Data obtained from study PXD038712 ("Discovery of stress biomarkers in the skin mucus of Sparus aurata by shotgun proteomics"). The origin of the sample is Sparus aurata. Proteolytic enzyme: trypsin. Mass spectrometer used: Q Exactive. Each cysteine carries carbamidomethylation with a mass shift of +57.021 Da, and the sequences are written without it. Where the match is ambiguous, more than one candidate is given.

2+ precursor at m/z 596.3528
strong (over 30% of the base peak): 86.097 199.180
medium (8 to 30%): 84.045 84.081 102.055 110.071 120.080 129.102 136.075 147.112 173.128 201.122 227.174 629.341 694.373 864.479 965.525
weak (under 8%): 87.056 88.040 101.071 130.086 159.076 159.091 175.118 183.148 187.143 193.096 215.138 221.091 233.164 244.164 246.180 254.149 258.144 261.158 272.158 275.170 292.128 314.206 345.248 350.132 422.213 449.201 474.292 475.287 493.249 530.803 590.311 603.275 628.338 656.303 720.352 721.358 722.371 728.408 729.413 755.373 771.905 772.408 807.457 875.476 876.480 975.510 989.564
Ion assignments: 147.112 -> y1 +K; 246.180 -> y2 +V; 345.248 -> y3 +V; 474.292 -> y4 +E; 694.373 -> y6 +GY; 807.457 -> y7 +L; 864.479 -> y8 +G; 965.525 -> y9 +T; 227.174 -> b2 +LL; 129.102 -> y1-H2O; 130.086 -> y1-NH3; 530.803 -> y10-H2O^2; 199.180 -> a2; 159.076 -> int(TG); 187.143 -> int(LT-CO); 193.096 -> int(GY-CO); 215.138 -> int(LT); 221.091 -> int(GY); 254.149 -> int(LTG-H2O); 272.158 -> int(LTG); 350.132 -> int(GYE); 449.201 -> int(GYEV); 84.045 -> imm E-H2O; 84.081 -> imm K-NH3; 86.097 -> imm L/I; 102.055 -> imm E; 136.075 -> imm Y
Peptide candidates:
1. LLTGLGYEVVK | 99%
Modified residues: none
Precursor mass error: -0.0 ppm
Intensity explained: 67%
Cleavages seen: 8 of 10
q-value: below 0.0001
Measured neutral mass: 1190.691 Da
Order not fixed by the main ion series: G6-Y7